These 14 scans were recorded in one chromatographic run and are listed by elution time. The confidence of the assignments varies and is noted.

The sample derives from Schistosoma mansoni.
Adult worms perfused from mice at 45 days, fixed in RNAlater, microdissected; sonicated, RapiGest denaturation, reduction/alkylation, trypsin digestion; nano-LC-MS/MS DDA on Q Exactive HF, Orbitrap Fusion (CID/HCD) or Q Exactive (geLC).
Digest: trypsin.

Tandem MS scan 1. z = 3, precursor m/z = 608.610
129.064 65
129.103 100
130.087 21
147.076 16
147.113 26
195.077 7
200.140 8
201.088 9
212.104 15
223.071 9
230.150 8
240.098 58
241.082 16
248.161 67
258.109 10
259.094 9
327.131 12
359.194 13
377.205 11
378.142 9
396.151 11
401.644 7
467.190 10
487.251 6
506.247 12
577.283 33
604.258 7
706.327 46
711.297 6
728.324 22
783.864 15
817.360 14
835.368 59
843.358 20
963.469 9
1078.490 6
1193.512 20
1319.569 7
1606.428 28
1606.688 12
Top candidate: EQSSAKDDKEEAEETK (confidence 0.99)
Formula: C72H118N20O35
Monoisotopic mass: 1822.8068 Da
Neutral mass: 1822.808 Da
Order not fixed by the main ion series: E1-Q2, S3-K6
Assignments: y1 (147.11) | y2 (248.16) | y3 (377.21) | y4 (506.25) | y5 (577.28) | y6 (706.33) | y7 (835.37) | y8 (963.47) | y9 (1078.49) | y10 (1193.51) | y14^2+ (783.86) | b2 (258.11) | y1-H2O (129.10) | y1-NH3 (130.09) | y2-H2O (230.15) | y3-H2O (359.19) | y7-H2O (817.36) | b2-H2O (240.10) | b2-NH3 (241.08) | b3-H2O (327.13) | b7-H2O (728.32) | b8-H2O (843.36) | int. AK (200.14) | int. EA (201.09) | int. EE (259.09) | int. KDDK (487.25)

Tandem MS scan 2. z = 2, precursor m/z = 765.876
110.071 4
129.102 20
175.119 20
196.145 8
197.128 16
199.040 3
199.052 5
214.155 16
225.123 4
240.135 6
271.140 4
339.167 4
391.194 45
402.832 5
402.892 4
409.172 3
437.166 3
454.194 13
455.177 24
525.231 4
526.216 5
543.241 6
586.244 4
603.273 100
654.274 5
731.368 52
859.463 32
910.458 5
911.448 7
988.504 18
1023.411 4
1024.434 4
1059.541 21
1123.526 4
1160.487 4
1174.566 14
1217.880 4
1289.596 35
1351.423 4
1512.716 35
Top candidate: QLDDAEKKPDSER (confidence 0.99)
Formula: C62H103N19O26
Monoisotopic mass: 1529.7322 Da
Neutral mass: 1529.737 Da
Order not fixed by the main ion series: Q1-L2, P9-D10, S11-E12
Assignments: y1 (175.12) | y3 (391.19) | y5 (603.27) | y6 (731.37) | y7 (859.46) | y8 (988.50) | y9 (1059.54) | y10 (1174.57) | y11 (1289.60) | b5 (543.24) | y5-NH3 (586.24) | b2-NH3 (225.12) | b3-H2O (339.17) | b4-H2O (454.19) | b4-NH3 (455.18) | b5-H2O (525.23) | b5-NH3 (526.22) | b6-H2O (654.27) | b8-H2O (910.46) | b8-NH3 (911.45) | b10-NH3 (1123.53) | a2 (214.16)

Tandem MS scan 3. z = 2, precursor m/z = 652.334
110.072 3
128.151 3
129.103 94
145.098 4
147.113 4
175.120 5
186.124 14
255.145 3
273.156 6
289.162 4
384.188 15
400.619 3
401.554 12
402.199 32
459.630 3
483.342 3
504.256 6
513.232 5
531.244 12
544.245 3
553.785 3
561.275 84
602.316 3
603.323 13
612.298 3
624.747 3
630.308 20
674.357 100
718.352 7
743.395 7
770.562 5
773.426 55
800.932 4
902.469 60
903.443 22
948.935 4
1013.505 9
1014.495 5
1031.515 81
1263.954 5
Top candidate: SGKEEVIGTNGGR (confidence 0.99)
Formula: C52H90N18O21
Monoisotopic mass: 1302.6528 Da
Neutral mass: 1302.653 Da
Order not fixed by the main ion series: S1-K3, T9-N10
Assignments: y1 (175.12) | y3 (289.16) | y5 (504.26) | y6 (561.28) | y7 (674.36) | y8 (773.43) | y9 (902.47) | y10 (1031.52) | b3 (273.16) | b4 (402.20) | b5 (531.24) | b6 (630.31) | b7 (743.40) | y6-NH3 (544.25) | y10-H2O (1013.51) | y10-NH3 (1014.50) | b3-H2O (255.15) | b4-H2O (384.19) | b5-H2O (513.23) | b6-H2O (612.30) | a6 (602.32) | int. GK (186.12)

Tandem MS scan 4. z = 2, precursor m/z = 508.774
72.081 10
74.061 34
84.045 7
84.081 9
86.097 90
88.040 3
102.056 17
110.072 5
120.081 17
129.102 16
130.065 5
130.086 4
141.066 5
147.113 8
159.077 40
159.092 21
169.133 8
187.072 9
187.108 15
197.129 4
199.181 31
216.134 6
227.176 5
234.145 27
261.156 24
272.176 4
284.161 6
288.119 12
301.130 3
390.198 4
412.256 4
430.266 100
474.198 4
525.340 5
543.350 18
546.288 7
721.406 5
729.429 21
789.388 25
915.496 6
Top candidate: TGEWLPVSK (confidence 0.99)
Formula: C47H73N11O14
Monoisotopic mass: 1015.5338 Da
Neutral mass: 1015.533 Da
Order not fixed by the main ion series: P6-V7
Assignments: y1 (147.11) | y2 (234.15) | y4 (430.27) | y5 (543.35) | y5^2+ (272.18) | y6 (729.43) | y8 (915.50) | b2 (159.08) | b3 (288.12) | b4 (474.20) | y1-H2O (129.10) | y1-NH3 (130.09) | y2-H2O (216.13) | y4-H2O (412.26) | y5-H2O (525.34) | b2-H2O (141.07) | a1 (74.06) | int. PV-CO (169.13) | int. GE (187.07) | int. VS (187.11) | int. PV (197.13) | int. PVS (284.16) | immonium V (72.08) | immonium E-H2O (84.05) | immonium K-NH3 (84.08) | immonium L/I (86.10) | immonium E (102.06) | immonium W (159.09)

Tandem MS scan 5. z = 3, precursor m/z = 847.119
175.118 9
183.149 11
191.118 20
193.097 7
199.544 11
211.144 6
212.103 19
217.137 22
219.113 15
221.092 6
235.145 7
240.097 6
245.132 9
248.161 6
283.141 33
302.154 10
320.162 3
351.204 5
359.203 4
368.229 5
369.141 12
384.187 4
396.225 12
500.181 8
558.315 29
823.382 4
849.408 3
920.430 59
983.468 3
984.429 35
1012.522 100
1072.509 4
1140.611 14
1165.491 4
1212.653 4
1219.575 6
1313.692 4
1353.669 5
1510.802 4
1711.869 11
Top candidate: AFTPNAIIGSGPTTAKPEIDHVFR (confidence 0.90)
Formula: C115H179N31O34
Monoisotopic mass: 2538.3231 Da
Species: Schistosoma mansoni
Neutral mass: 2538.335 Da
Order not fixed by the main ion series: A1-F2, P4-I8, G9-G11, P12-A15, P17-D20, H21-F23
Assignments: y1 (175.12) | y4 (558.32) | y8 (1012.52) | y9 (1140.61) | y13 (1510.80) | y16 (1711.87) | b2 (219.11) | b3 (320.16) | b3-H2O (302.15) | a2 (191.12) | int. PN (212.10) | int. PNA (283.14) | int. TPNA (384.19) | int. PNAI (396.23)

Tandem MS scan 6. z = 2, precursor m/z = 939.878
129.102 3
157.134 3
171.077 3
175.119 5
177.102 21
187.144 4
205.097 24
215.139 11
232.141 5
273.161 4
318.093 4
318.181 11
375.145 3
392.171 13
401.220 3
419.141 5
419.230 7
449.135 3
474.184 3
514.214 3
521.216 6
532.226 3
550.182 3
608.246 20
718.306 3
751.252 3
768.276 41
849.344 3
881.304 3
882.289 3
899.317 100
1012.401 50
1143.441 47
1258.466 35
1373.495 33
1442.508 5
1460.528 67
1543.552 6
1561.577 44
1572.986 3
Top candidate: GFLTSDDMIMC(cam)SEC(cam)GR (confidence 0.99)
Formula: C74H119N21O28S4
Monoisotopic mass: 1877.7416 Da
Neutral mass: 1877.741 Da
Order not fixed by the main ion series: G1-F2
Assignments: y1 (175.12) | y2 (232.14) | y3 (392.17) | y4 (521.22) | y5 (608.25) | y6 (768.28) | y7 (899.32) | y8 (1012.40) | y9 (1143.44) | y10 (1258.47) | y11 (1373.50) | y12 (1460.53) | y13 (1561.58) | b2 (205.10) | b3 (318.18) | b4 (419.23) | y3-NH3 (375.15) | y6-NH3 (751.25) | y7-H2O (881.30) | y7-NH3 (882.29) | y12-H2O (1442.51) | y13-H2O (1543.55) | b4-H2O (401.22) | b7-H2O (718.31) | b8-H2O (849.34) | a2 (177.10) | int. LT-CO (187.14) | int. LT (215.14) | int. SDD (318.09) | int. TSDD (419.14) | int. SDDM (449.14)

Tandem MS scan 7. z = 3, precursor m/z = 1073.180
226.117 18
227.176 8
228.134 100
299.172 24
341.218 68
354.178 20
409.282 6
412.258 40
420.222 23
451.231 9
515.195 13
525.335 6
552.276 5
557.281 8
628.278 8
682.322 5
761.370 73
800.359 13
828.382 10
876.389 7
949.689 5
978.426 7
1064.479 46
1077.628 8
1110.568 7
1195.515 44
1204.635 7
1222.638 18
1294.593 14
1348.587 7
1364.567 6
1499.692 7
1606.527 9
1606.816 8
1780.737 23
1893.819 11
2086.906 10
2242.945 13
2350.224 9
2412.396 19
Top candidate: LNLIAPGPAQSFDLNENEVMSTDGFHGTSR (confidence 0.90)
Formula: C138H213N39O48S
Monoisotopic mass: 3216.5146 Da
Species: Schistosoma mansoni
Neutral mass: 3216.518 Da
Order not fixed by the main ion series: L1-N2, I4-A5, P6-Q10, S11-D13, N15-E18, S21-T22, G24-F25, G27-R30
Assignments: y4 (420.22) | y5 (557.28) | y7 (761.37) | y8 (876.39) | y10 (1064.48) | y11 (1195.52) | y12 (1294.59) | y16 (1780.74) | y17 (1893.82) | y20 (2242.95) | b2 (228.13) | b3 (341.22) | b5 (525.34) | int. APG (226.12) | int. LI (227.18) | int. GPAQ (354.18) | int. NLIA (412.26) | int. PGPAQ (451.23)

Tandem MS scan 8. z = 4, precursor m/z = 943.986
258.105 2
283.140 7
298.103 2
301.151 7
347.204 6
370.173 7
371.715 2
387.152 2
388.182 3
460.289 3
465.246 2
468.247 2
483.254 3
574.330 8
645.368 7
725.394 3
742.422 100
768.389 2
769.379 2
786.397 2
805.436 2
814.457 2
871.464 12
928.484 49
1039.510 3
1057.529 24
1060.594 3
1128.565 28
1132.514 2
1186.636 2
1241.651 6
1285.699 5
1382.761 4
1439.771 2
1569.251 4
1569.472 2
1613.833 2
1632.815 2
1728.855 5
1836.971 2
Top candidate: NSVSIDGIDSSGPPQFVVHPVGQLTIAEGEPANITAR (confidence 0.90)
Formula: C164H262N46O56
Monoisotopic mass: 3771.9068 Da
Neutral mass: 3771.915 Da
Order not fixed by the main ion series: N1-V3, I5-I8, D9-G12, P13-H19, P20-T25, T35-R37
Assignments: y3 (347.20) | y4 (460.29) | y5 (574.33) | y6 (645.37) | y7 (742.42) | y7^2+ (371.72) | y8 (871.46) | y9 (928.48) | y10 (1057.53) | y11 (1128.57) | y12 (1241.65) | y18 (1836.97) | b3 (301.15) | b4 (388.18) | b8 (786.40) | b12 (1132.51) | y7-NH3 (725.39) | y10-H2O (1039.51) | b3-H2O (283.14) | b4-H2O (370.17) | b5-H2O (483.25) | b8-H2O (768.39) | b8-NH3 (769.38) | int. AEGE (387.15)

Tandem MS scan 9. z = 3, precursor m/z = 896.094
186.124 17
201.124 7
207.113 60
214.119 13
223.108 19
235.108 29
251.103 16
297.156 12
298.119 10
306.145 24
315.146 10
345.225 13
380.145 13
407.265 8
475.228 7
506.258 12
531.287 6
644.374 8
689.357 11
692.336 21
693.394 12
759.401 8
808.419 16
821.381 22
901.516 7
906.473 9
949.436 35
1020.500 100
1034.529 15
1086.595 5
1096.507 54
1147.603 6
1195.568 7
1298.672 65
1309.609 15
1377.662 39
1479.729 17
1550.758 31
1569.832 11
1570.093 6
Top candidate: SFAAGYSSDHLAGLNVFQEWTTER (confidence 0.90)
Formula: C120H172N32O39
Monoisotopic mass: 2685.2459 Da
Species: Schistosoma mansoni
Neutral mass: 2685.260 Da
Order not fixed by the main ion series: S1-F2, A4-L11, G13-L14, T21-R24
Assignments: y4 (506.26) | y5 (692.34) | y6 (821.38) | y7 (949.44) | y7^2+ (475.23) | y8 (1096.51) | y9 (1195.57) | y10 (1309.61) | y12 (1479.73) | y13 (1550.76) | b2 (235.11) | b3 (306.15) | a2 (207.11) | int. YS-CO (223.11) | int. YS (251.10)
Probable co-eluting peptide: NVTVDDLQFDLADGLR (2+), giving b2 (214.12) | y3 (345.23) | y5 (531.29) | y6 (644.37) | y7 (759.40) | y8 (906.47) | y9 (1034.53) | y10 (1147.60) | y12 (1377.66)

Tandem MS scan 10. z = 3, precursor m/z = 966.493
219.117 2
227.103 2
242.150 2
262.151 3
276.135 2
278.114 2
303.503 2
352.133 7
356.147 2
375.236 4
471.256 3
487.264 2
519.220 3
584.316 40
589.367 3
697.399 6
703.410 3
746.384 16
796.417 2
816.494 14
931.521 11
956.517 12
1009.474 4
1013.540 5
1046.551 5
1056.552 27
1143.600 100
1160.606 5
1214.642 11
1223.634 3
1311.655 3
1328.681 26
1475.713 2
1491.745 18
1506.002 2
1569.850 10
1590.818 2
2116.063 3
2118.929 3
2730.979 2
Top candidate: KVGADFQPIGFM(ox)VYNAPDDLNTLLSR (confidence 0.99)
Formula: C130H201N33O40S
Monoisotopic mass: 2896.4429 Da
Neutral mass: 2896.457 Da
Order not fixed by the main ion series: K1-D5, F6-Q7, P8-I9, T22-L23, S25-R26
Assignments: y2 (262.15) | y3 (375.24) | y5 (589.37) | y6 (703.41) | y7 (816.49) | y8 (931.52) | y9 (1046.55) | y10 (1143.60) | y11 (1214.64) | y12 (1328.68) | y13 (1491.75) | y14 (1590.82) | b5 (471.26) | b7 (746.38) | b9 (956.52) | b10 (1013.54) | b11 (1160.61) | y12-NH3 (1311.66) | int. FQ (276.14) | int. YN (278.11) | int. GFM(ox) (352.13)

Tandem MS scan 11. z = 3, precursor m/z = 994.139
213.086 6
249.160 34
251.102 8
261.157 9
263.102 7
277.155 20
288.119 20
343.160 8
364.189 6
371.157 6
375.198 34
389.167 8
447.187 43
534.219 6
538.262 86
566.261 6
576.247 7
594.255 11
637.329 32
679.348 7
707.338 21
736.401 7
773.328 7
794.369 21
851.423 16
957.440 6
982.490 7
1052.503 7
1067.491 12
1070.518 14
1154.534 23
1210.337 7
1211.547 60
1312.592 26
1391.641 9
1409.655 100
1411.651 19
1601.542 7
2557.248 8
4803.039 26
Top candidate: IYSPSFDFIITGETPTGSTDDVVYGGNK (confidence 0.99)
Formula: C134H198N30O47
Monoisotopic mass: 2979.4026 Da
Neutral mass: 2979.395 Da
Order not fixed by the main ion series: I1-Y2, P4-F8, I10-T14, T19-D20, N27-K28
Assignments: y2 (261.16) | y4 (375.20) | y5 (538.26) | y6 (637.33) | y7 (736.40) | y8 (851.42) | y10 (1067.49) | y11 (1154.53) | y12 (1211.55) | y13 (1312.59) | y14 (1409.66) | b2 (277.16) | b3 (364.19) | b8 (957.44) | b9 (1070.52) | y14-H2O (1391.64) | b9-H2O (1052.50) | a2 (249.16) | int. YS (251.10) | int. FD (263.10) | int. TGE (288.12) | int. PTGS (343.16) | int. TGET (389.17) | int. PSFD (447.19) | int. PSFDF (594.26) | int. PSFDFI (707.34)

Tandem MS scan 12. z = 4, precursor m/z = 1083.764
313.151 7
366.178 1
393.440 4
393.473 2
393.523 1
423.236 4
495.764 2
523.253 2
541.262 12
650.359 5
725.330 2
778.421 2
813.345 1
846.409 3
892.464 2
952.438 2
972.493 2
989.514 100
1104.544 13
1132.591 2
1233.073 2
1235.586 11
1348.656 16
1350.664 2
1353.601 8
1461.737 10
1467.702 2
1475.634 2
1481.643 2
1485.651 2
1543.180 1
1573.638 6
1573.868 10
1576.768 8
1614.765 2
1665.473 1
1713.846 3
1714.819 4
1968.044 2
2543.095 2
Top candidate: LFPNTIDPAHSFTGDQQYTDEQLHDLLMDPNQNLFTR (confidence 0.90)
Formula: C191H283N51O63S
Monoisotopic mass: 4331.0230 Da
Species: Schistosoma mansoni
Neutral mass: 4331.027 Da
Order not fixed by the main ion series: L1-L23, N33-L34, F35-R37
Assignments: y3 (423.24) | y5 (650.36) | y6 (778.42) | y7 (892.46) | y8 (989.51) | y9 (1104.54) | y10 (1235.59) | y11 (1348.66) | y12 (1461.74) | y13 (1576.77) | y14 (1713.85) | b28^2+ (1614.77) | y8-NH3 (972.49) | int. PNT (313.15) | int. LHD (366.18) | int. PNTID (541.26)

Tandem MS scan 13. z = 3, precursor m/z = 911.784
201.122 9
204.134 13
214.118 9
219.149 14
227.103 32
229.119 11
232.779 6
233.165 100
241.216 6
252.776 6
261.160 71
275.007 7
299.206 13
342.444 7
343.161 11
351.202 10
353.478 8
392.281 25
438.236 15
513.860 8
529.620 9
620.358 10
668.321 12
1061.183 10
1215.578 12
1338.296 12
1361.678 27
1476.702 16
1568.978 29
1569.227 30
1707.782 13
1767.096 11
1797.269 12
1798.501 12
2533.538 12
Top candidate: IFVGGIDPEVTEDQIREYFSSFGK (confidence 0.90)
Formula: C125H185N29O40
Monoisotopic mass: 2732.3334 Da
Species: Schistosoma mansoni
Neutral mass: 2732.330 Da
Order not fixed by the main ion series: I1-F2, V3-E12, Q14-S20, G23-K24
Assignments: y2 (204.13) | y3 (351.20) | y4 (438.24) | y11 (1361.68) | y12 (1476.70) | b2 (261.16) | a2 (233.17) | int. VT (201.12) | int. VGG (214.12) | int. PE (227.10) | int. ID (229.12) | int. GGID (343.16)

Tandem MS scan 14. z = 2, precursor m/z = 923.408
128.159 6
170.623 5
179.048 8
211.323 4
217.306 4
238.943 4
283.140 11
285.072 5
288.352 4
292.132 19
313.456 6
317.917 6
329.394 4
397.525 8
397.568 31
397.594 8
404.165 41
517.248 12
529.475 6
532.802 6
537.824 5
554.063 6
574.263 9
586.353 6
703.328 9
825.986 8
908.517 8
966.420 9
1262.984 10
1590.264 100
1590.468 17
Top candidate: C(cam)FLIWC(cam)TPGQYQLC(cam) (confidence 0.60)
Neutral mass: 1844.801 Da
Assignments: y1 (179.05) | y2 (292.13) | y8 (966.42)